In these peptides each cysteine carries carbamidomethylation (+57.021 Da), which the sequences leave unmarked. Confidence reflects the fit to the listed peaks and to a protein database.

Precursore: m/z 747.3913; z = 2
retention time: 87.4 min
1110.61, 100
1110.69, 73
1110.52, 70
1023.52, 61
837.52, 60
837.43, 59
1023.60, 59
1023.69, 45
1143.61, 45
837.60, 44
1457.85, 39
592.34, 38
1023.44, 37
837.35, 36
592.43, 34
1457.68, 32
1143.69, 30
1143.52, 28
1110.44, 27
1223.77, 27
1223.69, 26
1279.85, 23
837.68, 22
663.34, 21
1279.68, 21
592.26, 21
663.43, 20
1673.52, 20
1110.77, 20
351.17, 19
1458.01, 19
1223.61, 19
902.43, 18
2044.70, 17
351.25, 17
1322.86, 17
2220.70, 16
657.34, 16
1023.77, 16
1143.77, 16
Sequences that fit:
1. GNVLSWSSAGAIGFK, high, 99%
Formula: C68H104N18O20; Calculated monoisotopic mass: 1492.7674 Da; Precursor mass error: +0.4 ppm; Bond coverage: 8 of 14; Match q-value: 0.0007; Source protein: Small ribosomal subunit protein uS11 (rpsK, Q6MSP8); Residues: 39-53; Observed mass: 1492.768 Da
Fragment matches:
- y3+, 351.17
- y6+, 592.34
- y7+, 663.34
- y9+, 837.52
- y10+, 1023.52
- y11+, 1110.61
- y12+, 1223.77
- y13+, 1322.86
- b6+, 657.34
- b9+, 902.43
- b12+, 1143.61

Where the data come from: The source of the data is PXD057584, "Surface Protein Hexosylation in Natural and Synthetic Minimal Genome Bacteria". Species in the dataset: Mycoplasmoides genitalium G37 and Mycoplasma mycoides subsp. capri str. GM12. Sample details: strain: JCVI-Syn3A; material: membrane-enriched cell fraction; genotype: synthetic minimal genome; medium: SP4 medium with 3 mg/mL maltose; time: stationary phase; extract: trypsin/Lys-C digest, C18 cleanup. The peptides come from proteins digested with trypsin. Mass spectrometer used: LTQ Orbitrap Velos Pro. MS2 resolution: low (0.5 m/z tolerance).